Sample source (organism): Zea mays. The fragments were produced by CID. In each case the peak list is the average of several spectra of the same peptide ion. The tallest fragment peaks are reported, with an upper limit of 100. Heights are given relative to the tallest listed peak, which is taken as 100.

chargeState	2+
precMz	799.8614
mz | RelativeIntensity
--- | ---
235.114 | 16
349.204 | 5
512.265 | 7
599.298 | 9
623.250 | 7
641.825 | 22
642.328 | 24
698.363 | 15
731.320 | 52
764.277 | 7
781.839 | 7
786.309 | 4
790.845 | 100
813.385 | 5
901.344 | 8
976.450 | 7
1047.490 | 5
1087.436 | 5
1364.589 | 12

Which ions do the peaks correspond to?
349.204: y3 +TTK
512.265: y4 +Y
599.298: y5 +S
698.363: y6 +V
813.385: y7 +D
976.450: y8 +Y
1047.490: y9 +A
1364.589: y12 +GME
731.320: y13^2+ +P
235.114: b2 +HP
623.250: b6
786.309: b7 +Y
901.344: b8 +D
1087.436: b10 +VS
790.845: precursor-H2O^2+

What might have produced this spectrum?
HPGMEAYDVSYTTK
Match confidence: firm